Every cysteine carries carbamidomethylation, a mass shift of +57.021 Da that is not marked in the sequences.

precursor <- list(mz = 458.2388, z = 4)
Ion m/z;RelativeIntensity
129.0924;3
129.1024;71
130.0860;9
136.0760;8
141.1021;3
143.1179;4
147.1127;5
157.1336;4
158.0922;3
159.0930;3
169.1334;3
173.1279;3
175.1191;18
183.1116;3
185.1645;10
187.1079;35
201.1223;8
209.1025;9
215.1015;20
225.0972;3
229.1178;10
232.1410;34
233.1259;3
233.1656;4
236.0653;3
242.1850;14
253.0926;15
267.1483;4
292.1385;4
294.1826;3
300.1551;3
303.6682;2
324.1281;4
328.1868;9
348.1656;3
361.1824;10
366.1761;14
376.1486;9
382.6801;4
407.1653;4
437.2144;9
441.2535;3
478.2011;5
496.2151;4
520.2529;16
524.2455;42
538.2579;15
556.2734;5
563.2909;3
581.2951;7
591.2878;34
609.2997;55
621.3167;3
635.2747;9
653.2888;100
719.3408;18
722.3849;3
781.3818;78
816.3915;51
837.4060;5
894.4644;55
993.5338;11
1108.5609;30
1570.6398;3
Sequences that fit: {"LDHATALDVLKEYEGR": "99%"}
Elemental formula: C80H128N22O27 | Mass error: -3.2 ppm | Bonds covered: 14 of 15 | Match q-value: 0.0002 | Protein's organism: Verticillium dahliae | Precursor neutral mass: 1828.926 Da | Specificity: one end was not made by the enzyme | Residues the ladder does not order: L1-D2
Ion assignments: {"imm. Y": 136.08, "y1-NH3": 158.09, "y1": 175.12, "int. DV-CO": 187.11, "a2": 201.12, "int. HA": 209.10, "int. DV": 215.10, "int. DH-CO": 225.10, "b2": 229.12, "y2": 232.14, "int. LK": 242.19, "int. DH": 253.09, "int. ALD": 300.16, "int. DHA": 324.13, "int. LDV": 328.19, "b3-H2O": 348.17, "y3": 361.18, "b3": 366.18, "y6-NH3++": 382.68, "b4": 437.21, "b5-H2O": 520.25, "y4": 524.25, "b5": 538.26, "b6-H2O": 591.29, "b6": 609.30, "y5-H2O": 635.27, "y5": 653.29, "b7": 722.38, "y6": 781.38, "b8": 837.41, "y7": 894.46, "y8": 993.53, "y9": 1108.56}

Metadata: The origin of the sample is Verticillium dahliae JR2. Sample conditions: strain: JR2; material: mycelium; medium: simulated xylem medium; time: 2 days; extract: GFP pull-down eluate. Digestion: trypsin. Instrument used: Q Exactive HF. Where isotope peaks gave a fragment's charge, it was converted to its singly charged m/z.